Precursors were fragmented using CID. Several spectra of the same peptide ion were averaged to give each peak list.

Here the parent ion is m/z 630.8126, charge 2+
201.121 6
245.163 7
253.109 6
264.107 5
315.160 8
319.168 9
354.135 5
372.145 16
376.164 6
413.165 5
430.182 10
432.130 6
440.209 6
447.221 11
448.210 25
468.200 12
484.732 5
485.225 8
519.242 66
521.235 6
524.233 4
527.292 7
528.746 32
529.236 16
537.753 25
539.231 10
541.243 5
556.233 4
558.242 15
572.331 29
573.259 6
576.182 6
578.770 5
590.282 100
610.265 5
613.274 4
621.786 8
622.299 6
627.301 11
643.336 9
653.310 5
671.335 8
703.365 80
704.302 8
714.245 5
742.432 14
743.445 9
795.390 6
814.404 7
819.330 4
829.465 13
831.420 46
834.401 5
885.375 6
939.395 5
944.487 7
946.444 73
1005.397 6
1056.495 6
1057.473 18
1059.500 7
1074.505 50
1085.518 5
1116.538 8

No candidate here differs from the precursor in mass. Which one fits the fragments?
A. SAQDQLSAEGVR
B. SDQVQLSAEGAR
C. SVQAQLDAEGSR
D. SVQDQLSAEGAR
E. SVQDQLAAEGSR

Choose E, SVQDQLAAEGSR. Looking at matched b and y ions, we get 0 for A, 6 for B, 7 for C, 10 for D and 13 for E.

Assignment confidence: 0.99
What each peak is: b_3 (315.160), y_3 (319.168), internal-QDQ (372.145), b_4-NH3 (413.165), b_4 (430.182), y_4 (448.210), internal-QDQL (485.225), y_5 (519.242), y_10-H2O 2+ (528.746), y_10-NH3 2+ (529.236), y_10 2+ (537.753), b_5 (558.242), y_6-NH3 (573.259), y_11-NH3 2+ (578.770), y_6 (590.282), prec-H2O 2+ (621.786), prec-NH3 2+ (622.299), a_6 (643.336), b_6-H2O (653.310), b_6 (671.335), y_7 (703.365), b_8-H2O (795.390), y_8-NH3 (814.404), y_8 (831.420), y_9 (946.444), y_10-H2O (1056.495), y_10-NH3 (1057.473), y_10 (1074.505)